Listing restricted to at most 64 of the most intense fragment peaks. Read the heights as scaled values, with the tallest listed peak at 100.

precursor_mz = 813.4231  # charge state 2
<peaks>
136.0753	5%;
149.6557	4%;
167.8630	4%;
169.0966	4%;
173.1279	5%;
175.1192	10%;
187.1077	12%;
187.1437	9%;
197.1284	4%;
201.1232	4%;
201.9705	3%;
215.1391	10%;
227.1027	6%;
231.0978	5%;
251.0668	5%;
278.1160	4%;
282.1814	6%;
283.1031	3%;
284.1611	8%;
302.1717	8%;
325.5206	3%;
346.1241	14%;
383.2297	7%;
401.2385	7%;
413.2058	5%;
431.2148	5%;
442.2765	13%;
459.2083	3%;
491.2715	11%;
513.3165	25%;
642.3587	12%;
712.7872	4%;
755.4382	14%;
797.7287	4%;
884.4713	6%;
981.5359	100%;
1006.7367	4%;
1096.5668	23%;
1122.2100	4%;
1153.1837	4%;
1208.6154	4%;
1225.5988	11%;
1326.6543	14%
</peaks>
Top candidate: VSLTEDPELEAPVAR [firm]
PTMs: none
Chemical formula: C70H116N18O26
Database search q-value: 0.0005
Protein: 4-hydroxy-3-methylbut-2-en-1-yl diphosphate synthase (flavodoxin) (ispG, A0A918Q239)
Position in protein: 281-295
Taxon: Echinicola pacifica
Observed mass: 1624.832 Da
Peak assignments:
| m/z | ion |
|---|---|
| 981.5359 | y9 |
| 513.3165 | y5 |
| 1096.5668 | y10 |
| 346.1241 | TED internal |
| 1326.6543 | y12 |
| 755.4382 | y7 |
| 442.2765 | y4 |
| 642.3587 | y6 |
| 187.1077 | b2 |
| 1225.5988 | y11 |
| 491.2715 | y9^2+ |
| 175.1192 | y1 |
| 215.1391 | LT internal |
| 187.1437 | LT-28 internal |
| 284.1611 | SLT-18 internal |
| 302.1717 | SLT internal |
| 383.2297 | b4-18 |
| 401.2385 | b4 |
| 884.4713 | y8 |
| 227.1027 | PE internal |
| 282.1814 | b3-18 |
| 231.0978 | TE internal |
| 431.2148 | SLTE internal |
| 173.1279 | SL-28 internal |
| 197.1284 | PV internal |
| 169.0966 | b2-18 |
| 201.1232 | SL internal |
| 459.2083 | LTED internal |

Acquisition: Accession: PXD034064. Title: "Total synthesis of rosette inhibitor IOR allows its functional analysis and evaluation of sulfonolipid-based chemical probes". Proteolysis was carried out with trypsin.